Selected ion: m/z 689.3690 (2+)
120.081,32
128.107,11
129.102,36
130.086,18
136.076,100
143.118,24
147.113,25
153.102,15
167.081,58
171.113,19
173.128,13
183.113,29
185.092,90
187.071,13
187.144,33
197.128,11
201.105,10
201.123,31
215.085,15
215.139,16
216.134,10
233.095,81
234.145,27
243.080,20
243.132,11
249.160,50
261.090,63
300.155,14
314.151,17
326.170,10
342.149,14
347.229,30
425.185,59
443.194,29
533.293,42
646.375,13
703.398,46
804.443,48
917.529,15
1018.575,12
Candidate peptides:
1) EMVTLTGIGELSK - very high, 99%
Modified residues: none
Mass error: +1.0 ppm
Matched intensity: 61%
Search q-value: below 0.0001
Protein's organism: Priestia megaterium
Precursor neutral mass: 1376.723 Da
Stretches of unproven order: E1-M2, G9-E10
Interpreted peaks:
120.081,32 <n/a>
128.107,11 <n/a>
129.102,36 <y(1)-H2O+>
130.086,18 <y(1)-NH3+>
136.076,100 <n/a>
143.118,24 <int(GI-CO)>
147.113,25 <y(1)+>
153.102,15 <n/a>
167.081,58 <n/a>
171.113,19 <int(GI)>
173.128,13 <int(VT-CO)>
183.113,29 <int(VT-H2O)>
185.092,90 <n/a>
187.071,13 <int(GE)>
187.144,33 <int(TL-CO)>
197.128,11 <int(TL-H2O)>
201.105,10 <n/a>
201.123,31 <int(VT)>
215.085,15 <n/a>
215.139,16 <int(TL)>
216.134,10 <y(2)-H2O+>
233.095,81 <a(2)+>
234.145,27 <y(2)+>
243.080,20 <b(2)-H2O+>
243.132,11 <int(EL)>
249.160,50 <n/a>
261.090,63 <b(2)+>
300.155,14 <int(IGE)>
314.151,17 <n/a>
326.170,10 <n/a>
342.149,14 <b(3)-H2O+>
347.229,30 <y(3)+>
425.185,59 <n/a>
443.194,29 <b(4)-H2O+>
533.293,42 <y(5)+>
646.375,13 <y(6)+>
703.398,46 <y(7)+>
804.443,48 <y(8)+>
917.529,15 <y(9)+>
1018.575,12 <y(10)+>

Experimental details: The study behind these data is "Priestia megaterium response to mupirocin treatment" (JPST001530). Biological source: Priestia megaterium NBRC 15308 = ATCC 14581. Experimental condition: strain: NBRC 15308 (ATCC 14581). Enzymatic digestion was performed using trypsin. Spectra were acquired on Q Exactive.